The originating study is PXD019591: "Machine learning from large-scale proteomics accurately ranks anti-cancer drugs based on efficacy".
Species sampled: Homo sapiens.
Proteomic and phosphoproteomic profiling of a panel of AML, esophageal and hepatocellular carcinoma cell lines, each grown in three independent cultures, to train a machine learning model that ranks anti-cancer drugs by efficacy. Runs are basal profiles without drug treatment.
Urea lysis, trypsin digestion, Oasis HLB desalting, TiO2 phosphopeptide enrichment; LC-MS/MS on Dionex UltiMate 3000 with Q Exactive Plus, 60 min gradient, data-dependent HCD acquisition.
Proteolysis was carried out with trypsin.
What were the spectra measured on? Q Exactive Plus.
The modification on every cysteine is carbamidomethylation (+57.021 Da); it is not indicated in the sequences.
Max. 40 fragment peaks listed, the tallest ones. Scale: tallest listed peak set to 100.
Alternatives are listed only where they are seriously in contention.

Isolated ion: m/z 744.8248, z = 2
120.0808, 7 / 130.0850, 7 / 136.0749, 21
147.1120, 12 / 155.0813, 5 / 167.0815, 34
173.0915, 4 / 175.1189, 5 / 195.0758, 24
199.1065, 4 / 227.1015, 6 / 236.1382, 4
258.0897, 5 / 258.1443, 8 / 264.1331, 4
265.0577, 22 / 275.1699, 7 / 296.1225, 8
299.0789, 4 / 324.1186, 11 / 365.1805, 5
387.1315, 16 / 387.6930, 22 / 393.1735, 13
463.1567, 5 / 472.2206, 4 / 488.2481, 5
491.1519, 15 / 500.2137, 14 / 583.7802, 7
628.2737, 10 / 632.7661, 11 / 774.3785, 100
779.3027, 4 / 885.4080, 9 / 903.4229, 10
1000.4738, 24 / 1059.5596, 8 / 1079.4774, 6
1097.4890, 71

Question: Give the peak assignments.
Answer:
147.1120 y1
275.1699 y2
774.3785 y6
387.6930 y6++
903.4229 y7
1000.4738 y8
632.7661 y10++
130.0850 y1-NH3
258.1443 y2-NH3
885.4080 y7-H2O
583.7802 y10-H3PO4++
488.2481 b5-H3PO4
387.1315 int(EPC)
491.1519 int(PS[+79.9663]PE)
500.2137 int(PCEI)
628.2737 int(PCEIQ)

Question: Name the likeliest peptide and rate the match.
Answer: [-17.0265]-QLPS[+79.9663]PEPCEIQK (99%)

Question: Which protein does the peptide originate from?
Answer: Deubiquitinase MYSM1 (MYSM1, Q5VVJ2), residues 337 to 348.